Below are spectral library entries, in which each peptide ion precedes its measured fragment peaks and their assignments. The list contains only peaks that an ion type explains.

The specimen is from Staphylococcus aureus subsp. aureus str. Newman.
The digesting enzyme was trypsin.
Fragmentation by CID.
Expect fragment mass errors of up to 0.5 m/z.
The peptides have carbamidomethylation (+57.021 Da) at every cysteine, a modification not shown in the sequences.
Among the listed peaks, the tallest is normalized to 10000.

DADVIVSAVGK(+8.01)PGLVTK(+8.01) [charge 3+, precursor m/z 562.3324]
1. 187.02  371 [b2]
2. 302.05  1158 [b3]
3. 373.16  512 [a4]
4. 401.17  881 [b4]
5. 402.21  143 [b4 iso1]
6. 451.36  207 [y4-NH3]
7. 493.29  309 [y10++]
8. 514.28  507 [b5]
9. 515.41  112 [b5 iso1]
10. 536.95  932 [y11++]
11. 586.45  4189 [y12++]
12. 613.36  313 [b6]
13. 614.46  117 [b6 iso1]
14. 622.43  988 [y6]
15. 623.42  181 [y6 iso1]
16. 643.08  10000 [y13++]
17. 692.64  3728 [y14++]
18. 750.16  9248 [y15++]
Confidence: secure, 99%

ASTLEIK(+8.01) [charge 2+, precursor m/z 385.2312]
1. 297.18  4454 [y5-H2O++]
2. 373.19  1094 [b4]
3. 376.23  10000 [parent-H2O++]
4. 510.43  1054 [y4]
5. 611.47  4048 [y5]
Confidence: secure, 99%

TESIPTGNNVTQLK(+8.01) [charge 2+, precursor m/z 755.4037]
1. 231.04  331 [b2]
2. 300.03  970 [b3-H2O]
3. 318.12  291 [b3]
4. 396.26  232 [y3]
5. 403.30  351 [a4]
6. 413.23  1729 [b4-H2O]
7. 414.15  333 [b4-H2O iso1]
8. 431.33  453 [b4]
9. 497.46  358 [y4]
10. 540.50  2856 [y10++]
11. 596.91  544 [y11++]
12. 601.33  366 [a6]
13. 640.50  378 [y12++]
14. 658.44  291 [a7]
15. 710.45  203 [y6]
16. 824.56  572 [y7]
17. 881.57  365 [y8]
18. 982.65  210 [y9]
19. 1013.63  198 [b10]
20. 1061.60  354 [y10-H2O]
21. 1079.65  10000 [y10]
22. 1080.66  4324 [y10 iso1]
23. 1242.77  301 [b12]
24. 1279.82  293 [y12]
25. 1355.73  231 [b13]
Confidence: secure, 99%

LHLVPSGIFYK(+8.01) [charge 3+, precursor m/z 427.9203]
1. 251.12  1411 [b2]
2. 364.30  2412 [b3]
3. 400.53  3142 [b8-H2O++]
4. 409.33  10000 [b8++]
5. 463.29  1381 [b4]
6. 465.40  2202 [y3]
7. 578.52  1307 [y4]
8. 584.92  1523 [y10++]
9. 635.43  776 [y5]
Confidence: secure, 99%